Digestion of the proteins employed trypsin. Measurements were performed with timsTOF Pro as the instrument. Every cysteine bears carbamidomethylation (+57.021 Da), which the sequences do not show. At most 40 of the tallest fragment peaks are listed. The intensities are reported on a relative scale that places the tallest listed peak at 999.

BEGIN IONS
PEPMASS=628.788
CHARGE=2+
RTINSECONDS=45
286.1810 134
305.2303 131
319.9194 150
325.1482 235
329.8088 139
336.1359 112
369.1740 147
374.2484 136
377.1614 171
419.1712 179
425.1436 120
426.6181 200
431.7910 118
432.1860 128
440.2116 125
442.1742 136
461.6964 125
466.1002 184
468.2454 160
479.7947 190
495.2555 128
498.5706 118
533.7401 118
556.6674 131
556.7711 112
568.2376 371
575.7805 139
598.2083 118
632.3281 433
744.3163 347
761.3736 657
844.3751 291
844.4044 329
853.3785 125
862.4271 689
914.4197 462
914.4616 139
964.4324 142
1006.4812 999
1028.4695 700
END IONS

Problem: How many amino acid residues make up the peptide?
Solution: The peptide is 11 residues long.

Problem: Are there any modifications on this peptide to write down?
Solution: No, nothing to report.

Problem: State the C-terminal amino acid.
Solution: Arginine, i.e. R.

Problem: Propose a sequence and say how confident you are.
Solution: SYGSTEEEAKR
Confidence: almost certain, 99%

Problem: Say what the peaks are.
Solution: 374.2484 = y3, 632.3281 = y5, 761.3736 = y6, 862.4271 = y7, 1006.4812 = y9, 286.1810 = y2-NH3, 844.4044 = y7-H2O

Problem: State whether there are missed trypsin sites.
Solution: No cut occurred after K10, so the count is 1.

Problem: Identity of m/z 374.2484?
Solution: m/z 374.2484 = y3; the last 3 residues (AKR), charge 1+.

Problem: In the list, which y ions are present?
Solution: y3, y5, y6, y7 and y9.